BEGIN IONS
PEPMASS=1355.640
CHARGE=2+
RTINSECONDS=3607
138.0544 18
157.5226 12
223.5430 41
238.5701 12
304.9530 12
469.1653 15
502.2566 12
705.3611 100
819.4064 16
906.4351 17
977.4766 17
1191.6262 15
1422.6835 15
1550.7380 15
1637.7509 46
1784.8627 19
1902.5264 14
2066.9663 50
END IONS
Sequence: GTGSGGLNPNAFSQSSGTLASNPGTFQR - 90%
Formula: C113H176N36O42
Calculated monoisotopic mass: 2709.2743 Da
Cleavages seen: 9 of 27
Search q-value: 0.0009
Species: Mus musculus
Neutral mass: 2709.265 Da
Order not shown by the fragments: G1-N8, P9-A11, S15-L19, P23-R28
Peak identities: 705.3611 (y6); 819.4064 (y7); 906.4351 (y8); 977.4766 (y9); 1422.6835 (y14); 1550.7380 (y15); 1637.7509 (y16); 1784.8627 (y17); 2066.9663 (y20)

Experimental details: Organism(s): Mus musculus. Lysis in urea/thiourea/SDS buffer, DTT reduction, IAM alkylation, trypsin digestion; high-pH reversed-phase fractionation into five fractions; Ultimate 3000 nanoLC with Q Exactive HF data-dependent MS/MS. Experimental condition: material: male germ cells; fraction: fraction 5. The peptides come from proteins digested with trypsin. These are HCD spectra acquired on Q Exactive HF.